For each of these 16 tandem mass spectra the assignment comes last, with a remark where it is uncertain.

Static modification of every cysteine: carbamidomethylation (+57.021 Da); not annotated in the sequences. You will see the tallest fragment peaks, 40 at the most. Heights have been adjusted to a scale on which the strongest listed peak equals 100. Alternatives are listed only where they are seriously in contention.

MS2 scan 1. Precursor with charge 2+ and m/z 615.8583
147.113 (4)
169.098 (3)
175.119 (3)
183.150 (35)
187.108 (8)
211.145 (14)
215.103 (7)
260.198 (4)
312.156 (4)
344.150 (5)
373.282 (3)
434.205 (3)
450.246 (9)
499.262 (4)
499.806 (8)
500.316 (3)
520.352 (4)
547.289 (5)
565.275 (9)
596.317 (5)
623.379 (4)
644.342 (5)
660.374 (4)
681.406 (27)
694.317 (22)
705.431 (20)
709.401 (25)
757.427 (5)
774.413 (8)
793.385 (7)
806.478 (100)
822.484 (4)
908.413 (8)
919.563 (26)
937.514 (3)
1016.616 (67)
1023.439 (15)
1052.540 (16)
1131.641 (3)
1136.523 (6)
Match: VDPITGQFLLK [confident]
Formula: C58H95N13O16
Theoretical neutral mass: 1229.7020 Da
Precursor error: +0.1 ppm
Matched intensity: 61%
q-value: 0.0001
From protein: Protein 4.1 homolog isoform X1 (LOC113494423, A0A7E5VJS5)
Organism: Trichoplusia ni
Peak assignments: y7 at 806.478, y9 at 1016.616, int. PI-28 at 183.150, y8 at 919.563, y6 at 705.431, int. PI at 211.145, y9-18(2+) at 499.806, a2 at 187.108, b2 at 215.103, int. PITGQF at 644.342, y2 at 260.198, y1 at 147.113, y4 at 520.352, b3 at 312.156, y10 at 1131.641, y3 at 373.282, int. TGQF at 434.205

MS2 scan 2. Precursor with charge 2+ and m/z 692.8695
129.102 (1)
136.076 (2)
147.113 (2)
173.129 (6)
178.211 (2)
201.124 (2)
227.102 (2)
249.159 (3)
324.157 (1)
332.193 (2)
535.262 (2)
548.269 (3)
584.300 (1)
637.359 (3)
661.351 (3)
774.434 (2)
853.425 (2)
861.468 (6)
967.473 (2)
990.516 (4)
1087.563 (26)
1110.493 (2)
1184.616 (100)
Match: TVPPESLISENAK [confident]
Formula: C60H101N15O22
Theoretical neutral mass: 1383.7246 Da
Precursor error: -0.1 ppm
Matched intensity: 91%
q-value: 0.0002
From protein: Probable isoaspartyl peptidase/L-asparaginase GA20639 isoform X1 (LOC113491893, A0A7E5V9E1)
Organism: Trichoplusia ni
Peak assignments: y11 at 1184.616, y10 at 1087.563, y8 at 861.468, a2 at 173.129, y9 at 990.516, y5 at 548.269, int. PPESLI at 637.359, y6 at 661.351, b2 at 201.124, y1 at 147.113, int. PE at 227.102, y7 at 774.434, y3 at 332.193, y1-18 at 129.102, y11-17(2+) at 584.300, int. PPE at 324.157

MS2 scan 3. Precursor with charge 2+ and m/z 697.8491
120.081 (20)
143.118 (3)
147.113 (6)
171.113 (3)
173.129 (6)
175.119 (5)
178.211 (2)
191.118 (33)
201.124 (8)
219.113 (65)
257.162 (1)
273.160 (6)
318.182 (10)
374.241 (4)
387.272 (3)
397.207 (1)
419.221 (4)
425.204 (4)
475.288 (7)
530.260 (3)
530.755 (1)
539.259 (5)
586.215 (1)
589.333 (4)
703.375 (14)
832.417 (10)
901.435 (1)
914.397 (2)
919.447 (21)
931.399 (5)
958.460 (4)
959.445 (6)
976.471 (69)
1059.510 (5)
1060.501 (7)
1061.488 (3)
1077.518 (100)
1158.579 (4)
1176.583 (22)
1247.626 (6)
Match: FAVTGSENNTNIK [confident]
Formula: C59H95N17O22
Theoretical neutral mass: 1393.6838 Da
Precursor error: -0.1 ppm
Matched intensity: 92%
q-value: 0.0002
From protein: Enhancer of mRNA-decapping protein 4 isoform X1 (LOC113501101, A0A7E5WB31)
Organism: Trichoplusia ni
Peak assignments: y10 at 1077.518, y9 at 976.471, b2 at 219.113, a2 at 191.118, y11 at 1176.583, y8 at 919.447, imm F at 120.081, y6 at 703.375, b3 at 318.182, y7 at 832.417, int. VT at 201.124, y10-17 at 1060.501, y4 at 475.288, int. VT-28 at 173.129, y9-17 at 959.445, y12 at 1247.626, y1 at 147.113, y10-18 at 1059.510, y10(2+) at 539.259, y3 at 374.241, y9-18 at 958.460, y11-18 at 1158.579, y5 at 589.333, y10-18(2+) at 530.260, int. AV-28 at 143.118, int. AV at 171.113, y10-17(2+) at 530.755, y8-18 at 901.435

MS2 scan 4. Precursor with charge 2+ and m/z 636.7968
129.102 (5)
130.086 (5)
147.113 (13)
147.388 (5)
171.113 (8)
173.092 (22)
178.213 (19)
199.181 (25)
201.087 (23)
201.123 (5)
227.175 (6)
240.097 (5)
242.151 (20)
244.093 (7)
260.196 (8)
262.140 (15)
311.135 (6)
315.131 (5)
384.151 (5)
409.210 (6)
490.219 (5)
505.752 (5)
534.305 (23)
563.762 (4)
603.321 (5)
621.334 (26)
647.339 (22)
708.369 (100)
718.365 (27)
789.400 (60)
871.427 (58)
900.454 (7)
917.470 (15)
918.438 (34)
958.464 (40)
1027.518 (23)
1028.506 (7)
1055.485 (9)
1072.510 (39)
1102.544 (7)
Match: AENSYSSPYVR [confident]
Formula: C55H81N15O20
Theoretical neutral mass: 1271.5782 Da
Precursor error: +0.6 ppm
Matched intensity: 49%
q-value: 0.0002
From protein: Large ribosomal subunit protein bL9m (LOC113504868, A0A7E5WQY6)
Organism: Trichoplusia ni
Peak assignments: y6 at 708.369, y7 at 871.427, y8 at 958.464, y9 at 1072.510, y5 at 621.334, y4 at 534.305, b2 at 201.087, a2 at 173.092, y9-17 at 1055.485, int. EN at 244.093, b3 at 315.131, b4-18 at 384.151, y5-18 at 603.321

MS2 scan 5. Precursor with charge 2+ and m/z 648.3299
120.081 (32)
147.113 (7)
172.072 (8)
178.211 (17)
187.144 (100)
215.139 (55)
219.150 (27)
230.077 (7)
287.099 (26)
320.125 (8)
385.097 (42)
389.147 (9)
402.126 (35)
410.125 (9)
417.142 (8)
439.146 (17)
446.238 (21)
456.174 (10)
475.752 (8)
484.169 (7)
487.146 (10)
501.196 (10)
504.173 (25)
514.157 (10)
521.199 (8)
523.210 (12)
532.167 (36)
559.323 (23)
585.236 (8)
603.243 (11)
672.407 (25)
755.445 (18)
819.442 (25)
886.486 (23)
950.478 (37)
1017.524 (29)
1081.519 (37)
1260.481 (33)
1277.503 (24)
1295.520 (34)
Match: TIMMM[+15.9949]IINNAK [confident]
Formula: C54H98N14O16S3
Theoretical neutral mass: 1294.6447 Da
Precursor error: +0.4 ppm
Matched intensity: 48%
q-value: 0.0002
Peak assignments: a2 at 187.144, b2 at 215.139, y9 at 1081.519, y8 at 950.478, y9-64 at 1017.524, y6 at 672.407, y7 at 819.442, y8-64 at 886.486, y5 at 559.323, y4 at 446.238, y7-64 at 755.445, int. IMMM[+15.9949] at 523.210, int. MMM[+15.9949] at 410.125, y8(2+) at 475.752, y1 at 147.113

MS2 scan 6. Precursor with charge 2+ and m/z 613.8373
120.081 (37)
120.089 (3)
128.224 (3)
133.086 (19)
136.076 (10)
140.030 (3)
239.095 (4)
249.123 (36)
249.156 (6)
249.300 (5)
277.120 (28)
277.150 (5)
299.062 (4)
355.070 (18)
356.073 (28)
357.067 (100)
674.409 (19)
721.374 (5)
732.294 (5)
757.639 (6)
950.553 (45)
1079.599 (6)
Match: FEYIDSLLVK [probable]
Formula: C59H91N11O17
Theoretical neutral mass: 1225.6594 Da
Precursor error: +0.5 ppm
Matched intensity: 46%
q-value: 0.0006
From protein: Midasin (LOC113494871, A0A7E5VLK3)
Organism: Trichoplusia ni
Peak assignments: y8 at 950.553, imm F at 120.081, a2 at 249.123, b2 at 277.120, y6 at 674.409, imm Y at 136.076, y9 at 1079.599

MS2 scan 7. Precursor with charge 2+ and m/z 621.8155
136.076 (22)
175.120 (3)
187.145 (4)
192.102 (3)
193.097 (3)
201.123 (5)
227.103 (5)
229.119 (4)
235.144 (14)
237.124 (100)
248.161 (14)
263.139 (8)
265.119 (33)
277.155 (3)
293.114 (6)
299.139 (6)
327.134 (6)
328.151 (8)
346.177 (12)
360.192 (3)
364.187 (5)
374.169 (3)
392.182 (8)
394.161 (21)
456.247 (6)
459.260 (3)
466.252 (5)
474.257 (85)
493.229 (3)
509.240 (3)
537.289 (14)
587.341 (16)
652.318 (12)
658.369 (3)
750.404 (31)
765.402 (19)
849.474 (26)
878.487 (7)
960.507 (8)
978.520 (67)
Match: TYEVYLPETK [likely] or TYEVYIPETK [unlikely]
The I/L forms fit the peaks equally well.
Peak assignments, taking the likeliest candidate: a2 at 237.124, y4 at 474.257, y8 at 978.520, b2 at 265.119, y6 at 750.404, y7 at 849.474, imm Y at 136.076, b3 at 394.161, y5 at 587.341, y2 at 248.161, int. VY-28 at 235.144, int. YEV at 392.182, int. PET at 328.151, y8-18 at 960.507, int. VY at 263.139, int. YE at 293.114, y4-18 at 456.247, int. PE at 227.103, int. EV-28 at 201.123, int. EV at 229.119, int. YL at 277.155, b4 at 493.229, int. YEV-18 at 374.169

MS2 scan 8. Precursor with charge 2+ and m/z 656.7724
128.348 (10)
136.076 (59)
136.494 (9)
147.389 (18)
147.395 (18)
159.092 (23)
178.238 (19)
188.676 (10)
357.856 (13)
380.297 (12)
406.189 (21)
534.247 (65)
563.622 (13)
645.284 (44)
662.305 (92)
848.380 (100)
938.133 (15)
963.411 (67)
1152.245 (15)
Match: EGYDWQQCAR [confident]
Formula: C55H77N17O19S
Theoretical neutral mass: 1311.5302 Da
Precursor error: +0.0 ppm
Matched intensity: 76%
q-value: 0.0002
From protein: Uncharacterized protein LOC113498898 isoform X1 (LOC113498898, A0A7E5W2X2)
Organism: Trichoplusia ni
Peak assignments: y6 at 848.380, y5 at 662.305, y7 at 963.411, y4 at 534.247, imm Y at 136.076, y5-17 at 645.284, imm W at 159.092, y3 at 406.189

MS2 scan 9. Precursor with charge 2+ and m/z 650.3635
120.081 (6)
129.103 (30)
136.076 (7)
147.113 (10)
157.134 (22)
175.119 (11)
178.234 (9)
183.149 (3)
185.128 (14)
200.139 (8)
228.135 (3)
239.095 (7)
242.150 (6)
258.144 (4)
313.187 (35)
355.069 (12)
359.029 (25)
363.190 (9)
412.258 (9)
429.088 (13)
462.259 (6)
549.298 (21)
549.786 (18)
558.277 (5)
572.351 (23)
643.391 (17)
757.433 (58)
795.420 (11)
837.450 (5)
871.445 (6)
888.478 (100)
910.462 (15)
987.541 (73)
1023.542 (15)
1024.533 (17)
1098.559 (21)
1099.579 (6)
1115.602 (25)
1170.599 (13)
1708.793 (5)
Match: ALQVMNAGQIVR [confident]
Formula: C55H98N18O16S
Theoretical neutral mass: 1298.7129 Da
Precursor error: -0.3 ppm
Matched intensity: 61%
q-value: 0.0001
Peak assignments: y8 at 888.478, y9 at 987.541, y7 at 757.433, b3 at 313.187, y10 at 1115.602, y5 at 572.351, a2 at 157.134, y10-17(2+) at 549.786, y6 at 643.391, b2 at 185.128, y1 at 175.119, b4 at 412.258, int. QV-28 at 200.139, int. LQ at 242.150, y8-17 at 871.445, int. QV at 228.135

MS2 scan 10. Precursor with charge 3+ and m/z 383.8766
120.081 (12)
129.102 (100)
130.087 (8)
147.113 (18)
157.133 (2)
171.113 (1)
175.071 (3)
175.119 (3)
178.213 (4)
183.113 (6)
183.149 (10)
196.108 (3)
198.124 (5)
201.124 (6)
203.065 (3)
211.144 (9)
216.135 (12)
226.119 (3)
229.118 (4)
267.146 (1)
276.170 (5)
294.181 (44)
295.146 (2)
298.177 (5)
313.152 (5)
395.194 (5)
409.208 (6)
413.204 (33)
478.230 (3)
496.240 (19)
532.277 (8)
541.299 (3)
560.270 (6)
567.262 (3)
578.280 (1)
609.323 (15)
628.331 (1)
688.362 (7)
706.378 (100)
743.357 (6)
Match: LDSKPLSDFK [confident]
Formula: C52H84N12O17
Theoretical neutral mass: 1148.6077 Da
Precursor error: +0.2 ppm
Matched intensity: 89%
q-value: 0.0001
From protein: Succinate--CoA ligase [GDP-forming] subunit beta, mitochondrial (LOC113492603, A0A7E5VCC1)
Organism: Trichoplusia ni
Peak assignments: y6 at 706.378, y1-18 at 129.102, y2 at 294.181, int. PLSD at 413.204, y4 at 496.240, y1 at 147.113, y5 at 609.323, int. SK at 216.135, imm F at 120.081, int. PL-28 at 183.149, int. PL at 211.144, y1-17 at 130.087, y6-18 at 688.362, y3 at 409.208, a2 at 201.124, int. PLSDF at 560.270, y2-18 at 276.170, int. PLS at 298.177, int. SK-18 at 198.124, b2 at 229.118, b5 at 541.299, int. DS at 203.065, y4-18 at 478.230, int. DS-28 at 175.071

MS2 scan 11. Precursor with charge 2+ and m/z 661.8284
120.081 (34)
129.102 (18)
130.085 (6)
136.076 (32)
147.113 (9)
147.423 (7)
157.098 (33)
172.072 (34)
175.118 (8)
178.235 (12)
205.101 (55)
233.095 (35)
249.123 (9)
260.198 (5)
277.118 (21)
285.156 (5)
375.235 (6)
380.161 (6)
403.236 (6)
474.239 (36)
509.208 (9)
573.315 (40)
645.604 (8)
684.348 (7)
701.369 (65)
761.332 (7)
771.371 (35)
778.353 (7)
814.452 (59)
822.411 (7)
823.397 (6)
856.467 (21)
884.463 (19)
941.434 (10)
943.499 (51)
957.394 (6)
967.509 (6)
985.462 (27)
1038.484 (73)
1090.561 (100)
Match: TMFELQVANNR [confident]
Formula: C56H91N17O18S
Theoretical neutral mass: 1321.6449 Da
Precursor error: -2.0 ppm
Matched intensity: 58%
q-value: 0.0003
From protein: Mitotic spindle assembly checkpoint protein MAD1 (LOC113504159, A0A7E5WPQ0)
Organism: Trichoplusia ni
Peak assignments: y9 at 1090.561, y6 at 701.369, y7 at 814.452, a2 at 205.101, y8 at 943.499, y5 at 573.315, y4 at 474.239, b2 at 233.095, imm F at 120.081, int. FE at 277.118, b4 at 509.208, int. FE-28 at 249.123, y1 at 175.118, y6-17 at 684.348, b3 at 380.161, int. VAN at 285.156

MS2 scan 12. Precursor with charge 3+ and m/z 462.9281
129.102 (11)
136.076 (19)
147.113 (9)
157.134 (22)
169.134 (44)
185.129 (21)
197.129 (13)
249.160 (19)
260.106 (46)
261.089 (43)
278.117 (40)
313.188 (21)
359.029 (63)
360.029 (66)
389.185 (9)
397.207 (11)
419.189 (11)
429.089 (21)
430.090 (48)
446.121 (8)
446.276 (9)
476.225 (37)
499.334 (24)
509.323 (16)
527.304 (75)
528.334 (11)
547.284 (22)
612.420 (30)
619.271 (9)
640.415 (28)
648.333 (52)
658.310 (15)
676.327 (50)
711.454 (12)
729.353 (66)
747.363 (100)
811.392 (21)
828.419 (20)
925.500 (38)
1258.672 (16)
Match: GVRLTIAEERDK [probable]
Formula: C58H103N19O20
Theoretical neutral mass: 1385.7627 Da
Precursor error: -0.1 ppm
Matched intensity: 30%
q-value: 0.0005
Peak assignments: y6 at 747.363, y6-18 at 729.353, y5 at 676.327, a6 at 612.420, b6 at 640.415, y4 at 547.284, b5-18 at 509.323, y5-18 at 658.310, b7 at 711.454, a2 at 129.102, y1 at 147.113

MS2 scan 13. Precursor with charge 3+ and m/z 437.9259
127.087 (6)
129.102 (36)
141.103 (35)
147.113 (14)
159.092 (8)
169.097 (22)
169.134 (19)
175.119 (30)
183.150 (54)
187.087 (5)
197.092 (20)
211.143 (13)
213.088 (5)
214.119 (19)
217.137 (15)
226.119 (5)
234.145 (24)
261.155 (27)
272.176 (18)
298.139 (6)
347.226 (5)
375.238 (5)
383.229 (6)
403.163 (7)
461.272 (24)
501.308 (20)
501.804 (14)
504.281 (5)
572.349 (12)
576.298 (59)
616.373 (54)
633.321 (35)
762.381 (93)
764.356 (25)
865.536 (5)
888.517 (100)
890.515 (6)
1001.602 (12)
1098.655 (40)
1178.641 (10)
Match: VNPIGSKPTALSK [confident]
Formula: C58H102N16O18
Theoretical neutral mass: 1310.7558 Da
Precursor error: +0.1 ppm
Matched intensity: 38%
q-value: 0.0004
From protein: Ribosome biogenesis protein NOP53 (LOC113499231, A0A7E5W4J8)
Organism: Trichoplusia ni
Peak assignments: y9 at 888.517, y6 at 616.373, y11 at 1098.655, y1-18 at 129.102, y2 at 234.145, y10(2+) at 501.308, b2-17 at 197.092, b2 at 214.119, y1 at 147.113, y10 at 1001.602, int. PTAL at 383.229, y3 at 347.226

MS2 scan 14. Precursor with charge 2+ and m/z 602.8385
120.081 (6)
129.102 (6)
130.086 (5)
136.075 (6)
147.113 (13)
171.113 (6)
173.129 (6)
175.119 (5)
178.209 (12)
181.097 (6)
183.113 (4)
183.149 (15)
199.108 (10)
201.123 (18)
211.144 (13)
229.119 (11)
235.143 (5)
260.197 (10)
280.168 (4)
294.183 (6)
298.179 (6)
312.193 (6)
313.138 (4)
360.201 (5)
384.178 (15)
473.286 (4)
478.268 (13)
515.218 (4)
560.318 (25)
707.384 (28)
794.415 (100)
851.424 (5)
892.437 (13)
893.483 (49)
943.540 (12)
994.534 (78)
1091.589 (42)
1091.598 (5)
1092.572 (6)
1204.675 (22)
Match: LPTVSFSLGGAR [confident]
Formula: C54H89N15O16
Theoretical neutral mass: 1203.6612 Da
Precursor error: +1.1 ppm
Matched intensity: 76%
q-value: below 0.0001
From protein: Lysosomal aspartic protease (LOC113500335, A0A7E5W890)
Organism: Trichoplusia ni
Peak assignments: y8 at 794.415, y10 at 994.534, y9 at 893.483, y11 at 1091.589, y7 at 707.384, y6 at 560.318, precursor at 1204.675, int. TV at 201.123, a2 at 183.149, b2 at 211.144, int. PT at 199.108, int. LG at 171.113, int. PTV at 298.179, int. PT-18 at 181.097, b3 at 312.193, imm F at 120.081, int. TV-28 at 173.129, b3-18 at 294.183, y1 at 175.119, y4 at 360.201, int. PTV-18 at 280.168, y5 at 473.286, int. TV-18 at 183.113

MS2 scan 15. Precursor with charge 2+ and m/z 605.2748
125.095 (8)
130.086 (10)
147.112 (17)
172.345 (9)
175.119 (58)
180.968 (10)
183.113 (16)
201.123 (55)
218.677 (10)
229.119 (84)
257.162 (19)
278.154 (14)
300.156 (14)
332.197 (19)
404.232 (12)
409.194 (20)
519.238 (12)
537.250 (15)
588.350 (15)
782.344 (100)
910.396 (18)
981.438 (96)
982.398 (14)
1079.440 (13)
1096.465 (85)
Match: LDAQNMQMMK [confident]
Formula: C48H84N14O16S3
Theoretical neutral mass: 1208.5352 Da
Precursor error: -0.1 ppm
Matched intensity: 73%
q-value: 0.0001
From protein: Mitochondrial inner membrane protein OXA1L (LOC113503518, A0A7E5WLX1)
Organism: Trichoplusia ni
Peak assignments: y6 at 782.344, y8 at 981.438, y9 at 1096.465, b2 at 229.119, a2 at 201.123, y3 at 409.194, y7 at 910.396, y1 at 147.112, y4 at 537.250, b3 at 300.156, y2 at 278.154, y9-17 at 1079.440, y1-17 at 130.086

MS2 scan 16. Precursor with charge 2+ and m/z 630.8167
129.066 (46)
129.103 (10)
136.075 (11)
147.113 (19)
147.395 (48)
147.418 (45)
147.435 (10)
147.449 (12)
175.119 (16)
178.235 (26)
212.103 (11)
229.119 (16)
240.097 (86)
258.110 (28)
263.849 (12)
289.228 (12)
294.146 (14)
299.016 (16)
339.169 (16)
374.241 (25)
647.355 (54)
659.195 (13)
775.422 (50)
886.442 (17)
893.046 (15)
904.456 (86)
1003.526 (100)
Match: EQVEQCLNIK [confident]
Formula: C52H89N15O19S
Theoretical neutral mass: 1259.6180 Da
Precursor error: +0.7 ppm
Matched intensity: 62%
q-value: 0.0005
From protein: Phosphomannomutase (LOC113508098, A0A7E5X131)
Organism: Trichoplusia ni
Peak assignments: y8 at 1003.526, y7 at 904.456, b2-18 at 240.097, y5 at 647.355, y6 at 775.422, b2 at 258.110, y3 at 374.241, y1 at 147.113, y7-18 at 886.442, b3-18 at 339.169, int. VE at 229.119, y1-18 at 129.103

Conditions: Species listed for the study: Spodoptera frugiperda and Trichoplusia ni. Digestion of the proteins employed trypsin. Where isotope peaks gave a fragment's charge, it was converted to its singly charged m/z.